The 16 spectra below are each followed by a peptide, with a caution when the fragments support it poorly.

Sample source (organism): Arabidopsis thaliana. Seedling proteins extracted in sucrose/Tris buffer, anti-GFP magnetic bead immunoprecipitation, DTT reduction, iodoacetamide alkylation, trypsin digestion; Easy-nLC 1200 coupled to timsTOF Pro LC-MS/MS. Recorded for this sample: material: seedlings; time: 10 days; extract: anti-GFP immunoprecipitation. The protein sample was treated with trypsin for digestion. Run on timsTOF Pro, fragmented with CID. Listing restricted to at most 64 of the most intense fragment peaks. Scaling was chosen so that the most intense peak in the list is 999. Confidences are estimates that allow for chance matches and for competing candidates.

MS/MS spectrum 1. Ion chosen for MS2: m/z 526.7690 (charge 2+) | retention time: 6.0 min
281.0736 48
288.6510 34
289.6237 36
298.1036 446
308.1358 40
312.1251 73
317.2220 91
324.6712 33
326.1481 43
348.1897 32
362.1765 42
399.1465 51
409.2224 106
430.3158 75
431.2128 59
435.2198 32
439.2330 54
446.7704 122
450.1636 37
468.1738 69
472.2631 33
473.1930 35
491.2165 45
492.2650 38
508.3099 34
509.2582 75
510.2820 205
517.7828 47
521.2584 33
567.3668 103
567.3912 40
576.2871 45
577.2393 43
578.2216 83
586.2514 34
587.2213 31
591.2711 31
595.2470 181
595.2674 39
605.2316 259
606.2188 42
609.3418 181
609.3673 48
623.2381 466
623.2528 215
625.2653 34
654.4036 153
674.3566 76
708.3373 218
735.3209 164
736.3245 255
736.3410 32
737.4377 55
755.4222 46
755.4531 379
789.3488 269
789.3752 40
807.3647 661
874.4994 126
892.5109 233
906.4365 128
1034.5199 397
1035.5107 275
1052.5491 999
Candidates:
1) C(cam)HTSHIAVK | 99%
Theoretical neutral mass: 1051.5233 Da; Measured neutral mass: 1051.523 Da; Peptide ends: one end was not made by the enzyme; Stretches of unproven order: none
Explained peaks: {"y3": 317.2220, "y5": 567.3668, "y6": 654.4036, "y7": 755.4531, "y8": 892.5109, "b2": 298.1036, "b3": 399.1465, "b5": 623.2381, "b5²⁺": 312.1251, "b6": 736.3245, "b7": 807.3647, "b8": 906.4365, "y7-H2O": 737.4377, "y8-H2O": 874.4994, "b4-H2O": 468.1738, "b5-H2O": 605.2316, "b7-H2O": 789.3488, "a5": 595.2470, "a6": 708.3373, "p": 1052.5491, "internal HTS": 326.1481, "internal SHIA": 409.2224, "internal TSHI": 439.2330}

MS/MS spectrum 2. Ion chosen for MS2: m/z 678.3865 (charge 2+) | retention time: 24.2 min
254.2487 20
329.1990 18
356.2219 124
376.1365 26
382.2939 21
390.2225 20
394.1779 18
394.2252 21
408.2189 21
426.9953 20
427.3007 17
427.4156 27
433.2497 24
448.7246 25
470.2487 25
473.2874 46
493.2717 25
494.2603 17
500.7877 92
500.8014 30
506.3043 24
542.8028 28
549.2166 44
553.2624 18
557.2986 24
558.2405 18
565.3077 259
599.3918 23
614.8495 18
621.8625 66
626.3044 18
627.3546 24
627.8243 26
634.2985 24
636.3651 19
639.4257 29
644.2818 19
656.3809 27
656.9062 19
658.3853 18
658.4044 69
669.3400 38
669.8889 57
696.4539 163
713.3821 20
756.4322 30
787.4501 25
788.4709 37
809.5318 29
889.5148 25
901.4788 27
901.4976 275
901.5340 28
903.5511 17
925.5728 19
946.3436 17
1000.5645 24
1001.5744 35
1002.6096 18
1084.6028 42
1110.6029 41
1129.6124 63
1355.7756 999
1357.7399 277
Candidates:
1) LIEVNEK(cam)GQLR | 75%
2) anything else | 25%
Measured neutral mass: 1354.758 Da
Explained peaks: {"y4": 473.2874, "y5": 658.4044, "y6": 787.4501, "y6²⁺": 394.2252, "y7": 901.4976, "y8": 1000.5645, "y8²⁺": 500.7877, "y9": 1129.6124, "y9²⁺": 565.3077, "b3": 356.2219, "b7-H2O²⁺": 433.2497, "p-NH3²⁺": 669.8889, "p": 1355.7756}

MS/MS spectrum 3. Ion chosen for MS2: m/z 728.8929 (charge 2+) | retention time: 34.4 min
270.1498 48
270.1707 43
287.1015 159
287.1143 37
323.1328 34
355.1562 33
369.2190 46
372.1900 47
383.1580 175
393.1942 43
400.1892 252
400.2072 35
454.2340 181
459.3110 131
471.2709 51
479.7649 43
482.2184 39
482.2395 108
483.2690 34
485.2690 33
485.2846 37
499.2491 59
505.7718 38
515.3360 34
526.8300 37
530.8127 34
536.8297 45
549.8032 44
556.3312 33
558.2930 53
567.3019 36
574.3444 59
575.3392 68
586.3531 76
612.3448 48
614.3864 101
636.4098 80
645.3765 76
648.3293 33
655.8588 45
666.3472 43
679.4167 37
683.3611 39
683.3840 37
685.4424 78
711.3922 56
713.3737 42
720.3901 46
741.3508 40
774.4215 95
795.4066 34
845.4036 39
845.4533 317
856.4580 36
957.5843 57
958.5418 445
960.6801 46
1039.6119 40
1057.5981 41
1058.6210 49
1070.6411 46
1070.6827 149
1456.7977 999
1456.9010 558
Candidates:
1) N(deam)GNLVLAEADGRVK | 80%
2) NGN(deam)LVLAEADGRVK | 15%
Localization is not certain.
Measured neutral mass: 1455.771 Da
Explained peaks, taking the likeliest candidate: {"y4": 459.3110, "y5": 574.3444, "y6": 645.3765, "y7": 774.4215, "y8": 845.4533, "y9": 958.5418, "y9²⁺": 479.7649, "y10": 1057.5981, "b3": 287.1015, "b4": 400.1892, "b5": 499.2491, "b6": 612.3448, "b7": 683.3611, "y5-H2O": 556.3312, "y10-H2O": 1039.6119, "b4-NH3": 383.1580, "b5-NH3": 482.2184, "b7-NH3": 666.3472, "b8-NH3": 795.4066, "a4": 372.1900, "p-NH3²⁺": 720.3901, "p": 1456.7977}

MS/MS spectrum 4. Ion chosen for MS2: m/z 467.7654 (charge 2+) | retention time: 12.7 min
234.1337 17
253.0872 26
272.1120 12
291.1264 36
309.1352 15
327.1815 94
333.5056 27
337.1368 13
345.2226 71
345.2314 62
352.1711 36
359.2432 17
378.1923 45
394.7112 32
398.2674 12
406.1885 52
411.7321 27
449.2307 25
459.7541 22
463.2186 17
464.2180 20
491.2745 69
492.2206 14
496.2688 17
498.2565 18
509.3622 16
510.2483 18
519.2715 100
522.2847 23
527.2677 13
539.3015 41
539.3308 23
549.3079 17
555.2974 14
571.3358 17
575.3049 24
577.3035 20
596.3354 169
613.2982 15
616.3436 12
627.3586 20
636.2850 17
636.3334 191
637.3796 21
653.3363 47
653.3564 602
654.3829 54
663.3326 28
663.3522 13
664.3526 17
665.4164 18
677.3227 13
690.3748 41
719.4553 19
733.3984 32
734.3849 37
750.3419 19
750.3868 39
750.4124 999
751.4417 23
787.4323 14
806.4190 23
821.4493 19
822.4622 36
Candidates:
1) LAPGGH(cam)LGR | 75%
2) anything else | 25%
Measured neutral mass: 933.516 Da
Explained peaks: {"y3": 345.2314, "y5": 596.3354, "y6": 653.3564, "y6²⁺": 327.1815, "y7": 750.4124, "y8": 821.4493, "y4-NH3": 522.2847, "y6-NH3": 636.3334, "internal GGH(cam)": 309.1352, "internal PGGH(cam)": 406.1885, "internal PGGH(cam)L": 519.2715}

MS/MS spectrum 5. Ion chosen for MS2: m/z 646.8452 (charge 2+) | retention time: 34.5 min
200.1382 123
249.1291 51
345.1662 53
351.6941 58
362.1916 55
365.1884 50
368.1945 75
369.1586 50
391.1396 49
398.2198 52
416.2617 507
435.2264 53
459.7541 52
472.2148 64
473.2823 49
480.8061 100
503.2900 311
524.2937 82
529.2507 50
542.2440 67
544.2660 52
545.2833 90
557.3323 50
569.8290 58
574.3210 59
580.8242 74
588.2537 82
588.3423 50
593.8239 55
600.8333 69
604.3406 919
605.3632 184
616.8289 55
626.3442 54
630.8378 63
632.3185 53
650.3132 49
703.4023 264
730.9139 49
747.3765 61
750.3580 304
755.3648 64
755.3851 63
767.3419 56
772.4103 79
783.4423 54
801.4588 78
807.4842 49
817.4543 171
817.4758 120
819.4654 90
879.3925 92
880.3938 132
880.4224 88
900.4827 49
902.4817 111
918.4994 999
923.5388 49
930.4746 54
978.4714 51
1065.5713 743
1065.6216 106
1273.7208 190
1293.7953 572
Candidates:
1) (cam)-GIFTNVTSPTAK | 70%
2) anything else | 30%
Measured neutral mass: 1291.676 Da
Explained peaks: {"y4": 416.2617, "y5": 503.2900, "y6": 604.3406, "y7": 703.4023, "y8": 817.4543, "y9": 918.4994, "y9²⁺": 459.7541, "y10": 1065.5713, "y9-H2O": 900.4827, "y11-H2O²⁺": 580.8242, "b7-H2O": 772.4103, "a2": 200.1382}

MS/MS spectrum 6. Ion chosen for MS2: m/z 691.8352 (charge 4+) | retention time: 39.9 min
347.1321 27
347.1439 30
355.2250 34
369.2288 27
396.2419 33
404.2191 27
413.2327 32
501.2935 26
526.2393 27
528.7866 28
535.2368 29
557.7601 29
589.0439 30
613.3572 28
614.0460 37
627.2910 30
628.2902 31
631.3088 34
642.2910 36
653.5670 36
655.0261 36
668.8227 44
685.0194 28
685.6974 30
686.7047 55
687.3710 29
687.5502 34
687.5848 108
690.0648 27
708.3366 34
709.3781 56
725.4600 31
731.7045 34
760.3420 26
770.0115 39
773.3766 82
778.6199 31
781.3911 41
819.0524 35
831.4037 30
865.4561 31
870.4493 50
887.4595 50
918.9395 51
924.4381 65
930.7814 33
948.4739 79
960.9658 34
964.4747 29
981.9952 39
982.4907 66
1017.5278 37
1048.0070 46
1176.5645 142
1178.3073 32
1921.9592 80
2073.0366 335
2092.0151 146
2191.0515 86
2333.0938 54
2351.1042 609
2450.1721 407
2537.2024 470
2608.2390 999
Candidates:
1) GVASVC(cam)VEDWNN(deam)RKEFVC(cam)TVTHR | 50%
2) GVASVC(cam)VEDWN(deam)NRKEFVC(cam)TVTHR | 35%
3) anything else | 15%
Localization is not certain.
Measured neutral mass: 2763.312 Da
Explained peaks, taking the likeliest candidate: {"y3": 413.2327, "y5": 613.3572, "y6": 773.3766, "y13²⁺": 831.4037, "y15²⁺": 981.9952, "y16": 2092.0151, "y17": 2191.0515, "y18": 2351.1042, "y19": 2450.1721, "y20": 2537.2024, "y21": 2608.2390, "b20²⁺": 1176.5645, "y18-H2O": 2333.0938, "p-NH3⁴⁺": 687.5848, "internal SVC(cam)": 347.1439, "y15²⁺ iso1": 982.4907}

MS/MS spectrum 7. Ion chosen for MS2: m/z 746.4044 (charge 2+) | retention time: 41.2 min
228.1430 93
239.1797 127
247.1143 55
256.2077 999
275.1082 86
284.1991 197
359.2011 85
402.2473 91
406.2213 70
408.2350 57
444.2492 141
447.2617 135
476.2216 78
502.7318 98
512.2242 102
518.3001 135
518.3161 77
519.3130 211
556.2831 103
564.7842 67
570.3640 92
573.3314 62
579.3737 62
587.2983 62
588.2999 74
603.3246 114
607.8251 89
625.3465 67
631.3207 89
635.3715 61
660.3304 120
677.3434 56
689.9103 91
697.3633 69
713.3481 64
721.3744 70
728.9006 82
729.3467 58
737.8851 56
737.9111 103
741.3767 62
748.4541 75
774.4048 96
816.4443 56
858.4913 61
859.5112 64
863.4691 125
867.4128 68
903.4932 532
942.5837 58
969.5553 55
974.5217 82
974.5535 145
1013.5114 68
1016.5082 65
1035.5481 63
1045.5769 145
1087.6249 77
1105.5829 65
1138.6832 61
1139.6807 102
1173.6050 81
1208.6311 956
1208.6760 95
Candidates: unidentified
Measured neutral mass: 1490.794 Da

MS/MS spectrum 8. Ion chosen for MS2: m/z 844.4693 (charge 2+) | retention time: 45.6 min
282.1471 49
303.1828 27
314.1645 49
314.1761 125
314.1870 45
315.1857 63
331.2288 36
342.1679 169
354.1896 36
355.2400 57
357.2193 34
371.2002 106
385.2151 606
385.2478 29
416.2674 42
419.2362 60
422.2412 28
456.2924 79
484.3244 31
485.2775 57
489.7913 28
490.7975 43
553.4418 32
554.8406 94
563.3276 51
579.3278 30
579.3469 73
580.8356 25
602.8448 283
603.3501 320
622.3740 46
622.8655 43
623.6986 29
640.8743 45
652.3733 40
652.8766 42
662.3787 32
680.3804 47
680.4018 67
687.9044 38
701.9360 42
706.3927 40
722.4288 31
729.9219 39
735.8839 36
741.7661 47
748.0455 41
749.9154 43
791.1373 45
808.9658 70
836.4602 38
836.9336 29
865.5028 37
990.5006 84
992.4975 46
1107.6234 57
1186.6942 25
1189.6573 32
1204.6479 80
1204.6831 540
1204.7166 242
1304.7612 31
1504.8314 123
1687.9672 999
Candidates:
1) AIEAVPELK(cam)TYLGAR | 90%
Theoretical neutral mass: 1686.9305 Da; Measured neutral mass: 1686.924 Da; Stretches of unproven order: I2-E3, G13-R15
Explained peaks: {"y3": 303.1828, "y4": 416.2674, "y5": 579.3278, "y6": 680.3804, "y7": 865.5028, "y8²⁺": 489.7913, "y9": 1107.6234, "y10": 1204.6831, "y10²⁺": 602.8448, "y11²⁺": 652.3733, "y12²⁺": 687.9044, "y14²⁺": 808.9658, "b3": 314.1761, "b4": 385.2151, "y6-H2O": 662.3787, "y10-H2O": 1186.6942, "b6-H2O": 563.3276, "a4": 357.2193, "p": 1687.9672, "y10²⁺ iso1": 603.3501, "y11²⁺ iso1": 652.8766}

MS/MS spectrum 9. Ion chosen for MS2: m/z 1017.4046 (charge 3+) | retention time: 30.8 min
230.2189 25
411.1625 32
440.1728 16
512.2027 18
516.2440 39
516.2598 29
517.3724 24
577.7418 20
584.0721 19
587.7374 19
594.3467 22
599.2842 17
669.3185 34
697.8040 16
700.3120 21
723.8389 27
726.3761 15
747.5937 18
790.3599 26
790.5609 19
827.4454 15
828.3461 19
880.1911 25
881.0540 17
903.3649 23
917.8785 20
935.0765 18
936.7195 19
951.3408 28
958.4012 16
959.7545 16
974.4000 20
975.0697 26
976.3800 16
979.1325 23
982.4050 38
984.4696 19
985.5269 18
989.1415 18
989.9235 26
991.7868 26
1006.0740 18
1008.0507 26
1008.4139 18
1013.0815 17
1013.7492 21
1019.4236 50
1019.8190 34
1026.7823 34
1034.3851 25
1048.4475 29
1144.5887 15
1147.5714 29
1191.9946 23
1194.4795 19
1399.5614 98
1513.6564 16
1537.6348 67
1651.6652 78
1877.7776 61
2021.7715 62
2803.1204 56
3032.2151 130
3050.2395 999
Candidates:
1) KAGGSDPLEEYC(cam)N(deam)DNPETDEC(cam)RTYDN | 75%
2) KAGGSDPLEEYC(cam)NDN(deam)PETDEC(cam)RTYDN | 10%
3) anything else | 15%
Localization is not certain.
Organism: Arabidopsis thaliana; Measured neutral mass: 3049.192 Da
Explained peaks, taking the likeliest candidate: {"y4": 512.2027, "y6": 828.3461, "y11": 1399.5614, "b6": 516.2440, "b8": 726.3761, "b10": 984.4696, "b14": 1537.6348, "b15": 1651.6652, "b17": 1877.7776, "b18²⁺": 989.9235, "b24": 2803.1204}

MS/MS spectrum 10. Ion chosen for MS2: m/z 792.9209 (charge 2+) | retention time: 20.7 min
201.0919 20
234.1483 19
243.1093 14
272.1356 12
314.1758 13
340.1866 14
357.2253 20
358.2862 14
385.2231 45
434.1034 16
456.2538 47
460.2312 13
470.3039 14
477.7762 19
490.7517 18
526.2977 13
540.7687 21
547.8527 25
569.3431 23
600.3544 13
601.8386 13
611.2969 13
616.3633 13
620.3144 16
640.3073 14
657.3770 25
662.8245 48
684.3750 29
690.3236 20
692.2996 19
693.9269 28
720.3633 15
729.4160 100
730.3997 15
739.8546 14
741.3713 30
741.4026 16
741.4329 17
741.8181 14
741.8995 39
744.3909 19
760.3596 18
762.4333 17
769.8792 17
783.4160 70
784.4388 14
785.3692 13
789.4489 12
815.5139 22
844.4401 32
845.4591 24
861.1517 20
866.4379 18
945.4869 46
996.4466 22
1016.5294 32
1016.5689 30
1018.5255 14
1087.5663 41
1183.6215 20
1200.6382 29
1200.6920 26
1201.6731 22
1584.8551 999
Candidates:
1) AEAILAATN(deam)NRPTNK | 25%
2) AEAILAATNNRPTN(deam)K | 5%
3) AEAILAATNN(deam)RPTNK | 5%
4) anything else | 65%
Localization is not certain.
Measured neutral mass: 1583.827 Da
Explained peaks, taking the likeliest candidate: {"y6": 729.4160, "y7": 844.4401, "y8": 945.4869, "y9": 1016.5294, "y10": 1087.5663, "y11": 1200.6382, "y12²⁺": 657.3770, "b2": 201.0919, "b6": 569.3431, "b8": 741.4329, "y11-NH3": 1183.6215, "y13-NH3²⁺": 684.3750, "p": 1584.8551}

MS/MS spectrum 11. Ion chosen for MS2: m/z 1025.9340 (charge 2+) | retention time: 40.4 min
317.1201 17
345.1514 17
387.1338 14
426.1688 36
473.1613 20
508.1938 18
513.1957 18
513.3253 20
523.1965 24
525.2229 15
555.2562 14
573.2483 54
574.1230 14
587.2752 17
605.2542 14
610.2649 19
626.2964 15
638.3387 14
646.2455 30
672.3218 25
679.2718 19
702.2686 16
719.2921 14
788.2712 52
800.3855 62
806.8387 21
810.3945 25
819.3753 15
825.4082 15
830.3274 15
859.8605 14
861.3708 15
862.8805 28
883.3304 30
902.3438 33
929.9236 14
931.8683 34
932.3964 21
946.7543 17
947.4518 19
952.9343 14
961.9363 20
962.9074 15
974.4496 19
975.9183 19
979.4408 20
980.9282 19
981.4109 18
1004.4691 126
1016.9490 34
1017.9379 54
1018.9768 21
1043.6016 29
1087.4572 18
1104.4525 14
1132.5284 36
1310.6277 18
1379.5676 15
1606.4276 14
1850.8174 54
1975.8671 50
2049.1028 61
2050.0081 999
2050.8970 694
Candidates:
1) EAENSDC(cam)LQGFQVC(cam)HSLG | 90%
Theoretical neutral mass: 2049.8520 Da; Measured neutral mass: 2049.853 Da; Peptide ends: one end was not made by the enzyme; Stretches of unproven order: E1-A2, N4-D6, C7-L8, C14-S16
Explained peaks: {"y5": 573.2483, "y6": 672.3218, "y7": 800.3855, "y8": 947.4518, "y9": 1004.4691, "y10": 1132.5284, "y15²⁺": 861.3708, "y16": 1850.8174, "b6": 646.2455, "b10": 1104.4525, "b12": 1379.5676, "b16²⁺": 931.8683, "b17": 1975.8671, "b4-H2O": 426.1688, "b5-H2O": 513.1957, "b7-H2O": 788.2712, "b8-NH3": 902.3438, "p-H2O²⁺": 1016.9490}

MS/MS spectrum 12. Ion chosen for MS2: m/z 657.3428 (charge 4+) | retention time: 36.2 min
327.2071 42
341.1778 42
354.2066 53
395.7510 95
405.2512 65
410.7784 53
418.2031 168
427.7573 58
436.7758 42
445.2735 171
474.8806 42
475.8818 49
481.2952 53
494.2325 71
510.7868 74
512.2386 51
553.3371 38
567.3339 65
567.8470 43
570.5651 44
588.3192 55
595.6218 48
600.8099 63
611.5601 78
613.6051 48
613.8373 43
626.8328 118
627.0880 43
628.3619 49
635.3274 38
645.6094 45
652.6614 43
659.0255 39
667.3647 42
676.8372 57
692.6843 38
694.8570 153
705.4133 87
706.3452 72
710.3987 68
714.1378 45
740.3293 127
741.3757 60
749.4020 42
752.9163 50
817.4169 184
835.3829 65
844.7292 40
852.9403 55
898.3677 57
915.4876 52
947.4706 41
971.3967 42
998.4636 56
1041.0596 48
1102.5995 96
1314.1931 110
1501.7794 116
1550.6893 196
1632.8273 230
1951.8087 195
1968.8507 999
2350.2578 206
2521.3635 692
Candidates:
1) ATAH(cam)KLMIAMLNGDERFVEPTPK | 10%
2) ATAHK(cam)LMIAMLNGDERFVEPTPK | 10%
3) (cam)-ATAHKLMIAMLNGDERFVEPTPK | 10%
4) ATAHKLM(cam)IAMLNGDERFVEPTPK | 5%
5) anything else | 65%
Localization is not certain.
Measured neutral mass: 2625.342 Da
Explained peaks, taking the likeliest candidate: {"y9": 1102.5995, "y12²⁺": 694.8570, "y13": 1501.7794, "y14": 1632.8273, "y3-H2O": 327.2071, "y10-NH3²⁺": 600.8099}

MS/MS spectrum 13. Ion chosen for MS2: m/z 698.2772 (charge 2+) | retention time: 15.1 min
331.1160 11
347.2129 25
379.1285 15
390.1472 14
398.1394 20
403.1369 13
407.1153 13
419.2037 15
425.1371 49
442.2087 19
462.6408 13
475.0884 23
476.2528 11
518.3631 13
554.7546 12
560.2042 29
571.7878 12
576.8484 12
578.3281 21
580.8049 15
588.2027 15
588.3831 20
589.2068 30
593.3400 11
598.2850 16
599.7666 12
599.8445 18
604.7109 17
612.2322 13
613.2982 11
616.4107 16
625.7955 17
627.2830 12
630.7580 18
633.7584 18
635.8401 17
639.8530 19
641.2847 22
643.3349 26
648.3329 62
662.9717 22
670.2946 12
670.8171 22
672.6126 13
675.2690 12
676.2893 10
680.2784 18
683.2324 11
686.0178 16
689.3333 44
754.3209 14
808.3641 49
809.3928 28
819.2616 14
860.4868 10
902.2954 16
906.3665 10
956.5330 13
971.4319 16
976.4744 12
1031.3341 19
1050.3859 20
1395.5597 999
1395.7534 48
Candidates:
1) C(pyrocam)GSHYC(cam)ATEATR | 40%
2) anything else | 60%
Measured neutral mass: 1394.540 Da
Explained peaks: {"y3": 347.2129, "y4": 476.2528, "y6": 648.3329, "y7": 808.3641, "y8": 971.4319, "y9²⁺": 554.7546, "b5": 588.2027, "b7": 819.2616, "b4-H2O": 407.1153, "b8-H2O": 902.2954, "b9-H2O": 1031.3341, "p": 1395.5597}

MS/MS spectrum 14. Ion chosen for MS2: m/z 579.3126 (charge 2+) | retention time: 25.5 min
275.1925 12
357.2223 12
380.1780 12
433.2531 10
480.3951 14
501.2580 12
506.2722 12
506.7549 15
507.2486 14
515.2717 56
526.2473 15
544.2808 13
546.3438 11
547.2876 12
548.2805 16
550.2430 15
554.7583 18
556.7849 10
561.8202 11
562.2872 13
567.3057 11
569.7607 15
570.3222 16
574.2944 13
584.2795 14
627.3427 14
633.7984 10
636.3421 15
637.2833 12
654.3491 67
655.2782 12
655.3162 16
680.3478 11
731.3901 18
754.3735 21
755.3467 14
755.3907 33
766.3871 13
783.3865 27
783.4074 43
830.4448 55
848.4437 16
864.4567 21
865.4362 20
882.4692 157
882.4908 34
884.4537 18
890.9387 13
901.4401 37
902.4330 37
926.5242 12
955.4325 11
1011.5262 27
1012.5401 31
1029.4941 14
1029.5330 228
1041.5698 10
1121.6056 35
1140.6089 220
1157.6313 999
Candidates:
1) KFVESLGVEK, carrying a sodium ion in place of a proton (+21.982 Da) at an undetermined site | 90%
Measured neutral mass: 1156.611 Da
Explained peaks: {"y5": 567.3057, "y6": 654.3491, "y7": 783.3865, "y8": 882.4692, "y9": 1029.5330, "y9²⁺": 515.2717, "b9": 1011.5262, "b9²⁺": 506.2722, "y3-NH3": 380.1780, "y6-H2O": 636.3421, "y8-H2O": 864.4567, "y8-NH3": 865.4362, "y9-NH3²⁺": 506.7549, "b3-H2O": 357.2223, "b5-NH3": 574.2944, "p-H2O²⁺": 570.3222, "p": 1157.6313}

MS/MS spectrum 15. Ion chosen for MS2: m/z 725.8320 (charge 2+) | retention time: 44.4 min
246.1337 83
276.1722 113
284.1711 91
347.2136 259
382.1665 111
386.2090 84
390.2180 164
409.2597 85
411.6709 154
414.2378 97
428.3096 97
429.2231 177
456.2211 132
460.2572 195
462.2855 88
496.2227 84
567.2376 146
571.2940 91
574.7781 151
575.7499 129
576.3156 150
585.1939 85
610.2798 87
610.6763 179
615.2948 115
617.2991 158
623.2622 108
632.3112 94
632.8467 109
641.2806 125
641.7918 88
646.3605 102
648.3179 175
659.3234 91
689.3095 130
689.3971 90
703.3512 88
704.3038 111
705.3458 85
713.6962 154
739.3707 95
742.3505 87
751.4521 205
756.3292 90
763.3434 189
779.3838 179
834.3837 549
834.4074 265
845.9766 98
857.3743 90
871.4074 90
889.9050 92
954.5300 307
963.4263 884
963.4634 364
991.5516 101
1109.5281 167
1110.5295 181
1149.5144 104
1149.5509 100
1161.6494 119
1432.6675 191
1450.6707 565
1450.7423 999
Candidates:
1) STLWEADDWATR | 90%
Theoretical neutral mass: 1449.6525 Da; Measured neutral mass: 1449.649 Da; Peptide ends: one end was not made by the enzyme; Stretches of unproven order: S1-L3, D8-A10, T11-R12
Explained peaks: {"y2": 276.1722, "y5": 648.3179, "y6": 763.3434, "y7": 834.3837, "y8": 963.4263, "y9": 1149.5144, "b5": 617.2991, "p": 1450.6707}

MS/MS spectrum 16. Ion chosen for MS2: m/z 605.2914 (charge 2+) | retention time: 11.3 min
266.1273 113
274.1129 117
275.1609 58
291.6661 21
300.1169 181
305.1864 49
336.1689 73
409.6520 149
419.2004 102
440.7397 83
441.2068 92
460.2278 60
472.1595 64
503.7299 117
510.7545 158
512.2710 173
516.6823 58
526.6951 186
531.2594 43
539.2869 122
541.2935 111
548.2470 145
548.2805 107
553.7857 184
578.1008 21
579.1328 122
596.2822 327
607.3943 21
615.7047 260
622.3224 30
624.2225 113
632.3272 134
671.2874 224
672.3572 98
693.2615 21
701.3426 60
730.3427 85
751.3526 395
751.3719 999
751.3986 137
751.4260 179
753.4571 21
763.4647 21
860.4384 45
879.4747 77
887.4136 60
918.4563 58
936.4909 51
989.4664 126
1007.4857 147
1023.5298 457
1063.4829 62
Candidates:
1) DASGKPDSFTGK | 99%
Theoretical neutral mass: 1208.5673 Da; Organism: Arabidopsis thaliana; Measured neutral mass: 1208.568 Da; Peptide ends: one end was not made by the enzyme; Stretches of unproven order: D1-A2, P6-D7, S8-F9
Explained peaks: {"y3": 305.1864, "y5": 539.2869, "y7": 751.3526, "y8": 879.4747, "y9": 936.4909, "y10": 1023.5298, "y10²⁺": 512.2710, "b7": 671.2874, "b10²⁺": 503.7299, "b11": 1063.4829, "y9-H2O": 918.4563, "y9-NH3²⁺": 460.2278, "b5-H2O": 441.2068, "b9-H2O": 887.4136, "p-H2O²⁺": 596.2822}